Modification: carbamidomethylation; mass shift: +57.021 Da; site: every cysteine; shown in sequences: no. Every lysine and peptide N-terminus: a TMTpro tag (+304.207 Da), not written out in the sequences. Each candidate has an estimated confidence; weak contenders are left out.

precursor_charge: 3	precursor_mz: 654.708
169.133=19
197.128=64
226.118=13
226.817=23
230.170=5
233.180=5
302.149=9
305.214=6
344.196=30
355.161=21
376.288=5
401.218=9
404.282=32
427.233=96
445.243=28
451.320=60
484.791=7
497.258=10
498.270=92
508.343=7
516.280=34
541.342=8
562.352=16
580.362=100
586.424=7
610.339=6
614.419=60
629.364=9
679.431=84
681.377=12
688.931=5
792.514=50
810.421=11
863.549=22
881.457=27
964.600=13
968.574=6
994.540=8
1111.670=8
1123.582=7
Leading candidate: VPLPQEIAEAIGQHR, probability 99%
Mods: only the fixed ones
Elemental formula: C81[13C]7H145N23[15N]2O25
Explained intensity: 19%
Bonds covered: 9 of 14
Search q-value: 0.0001
Protein match: HD-GYP domain-containing protein (Bd1822, Q6MM25)
Residues: 369-383
Precursor neutral mass: 1961.102 Da
Residues the ladder does not order: P2-L3, P4-Q5, G12-R15
Peaks accounted for: tag ion 305.214 | a1 376.288 | b1 404.282 | y4 497.258 | a3 586.424 | y5 610.339 | b3 614.419 | y6 681.377 | y7 810.421 | y8 881.457 | b6 968.574 | y9 994.540 | y10 1123.582

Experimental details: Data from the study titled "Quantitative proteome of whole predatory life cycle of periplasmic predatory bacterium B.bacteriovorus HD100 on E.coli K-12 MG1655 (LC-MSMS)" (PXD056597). This sample is of Bdellovibrio bacteriovorus HD100 origin. The protease used was trypsin. The spectra were recorded on Orbitrap Fusion Lumos.